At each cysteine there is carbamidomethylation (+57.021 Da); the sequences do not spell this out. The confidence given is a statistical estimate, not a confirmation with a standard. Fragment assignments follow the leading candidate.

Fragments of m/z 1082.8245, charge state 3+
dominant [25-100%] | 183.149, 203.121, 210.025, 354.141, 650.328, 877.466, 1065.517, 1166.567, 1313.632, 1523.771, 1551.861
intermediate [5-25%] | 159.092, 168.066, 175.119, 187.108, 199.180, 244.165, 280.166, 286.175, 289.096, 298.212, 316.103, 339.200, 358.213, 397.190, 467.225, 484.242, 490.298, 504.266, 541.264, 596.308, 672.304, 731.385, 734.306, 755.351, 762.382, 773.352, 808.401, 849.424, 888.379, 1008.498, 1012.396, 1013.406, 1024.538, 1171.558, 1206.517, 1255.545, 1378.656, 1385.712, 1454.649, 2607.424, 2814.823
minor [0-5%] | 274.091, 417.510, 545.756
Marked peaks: y(1)+ = 175.119 | a(2)+ = 203.121 | int(CQ) = 289.096 | int(QPL) = 339.200 | int(PLF) = 358.213 | b(4)-H2O+ = 397.190 | int(PSIGE) = 484.242 | y(4)+ = 490.298 | int(PSIGEG) = 541.264 | y(5)+ = 650.328 | y(13)++ = 762.382 | y(8)+ = 1008.498 | y(9)+ = 1065.517 | y(10)+ = 1166.567 | y(11)+ = 1313.632 | y(13)+ = 1523.771
Suggested sequence: MVPSIGEGMTDSTECQPLFTGMNICTTLR [probable, 90%]
Modified residues: only the fixed ones
Explained intensity: 49%
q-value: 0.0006
From protein: Apolipoprotein B-100 (apoba, A0A1S3SQ44)
Position in protein: 931-959
Species: Salmo salar

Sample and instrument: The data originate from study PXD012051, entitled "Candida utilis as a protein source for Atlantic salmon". Origin (species): Salmo salar. Experimental condition: material: blood plasma. Peptides were produced with trypsin as the protease. Data were collected on Q Exactive.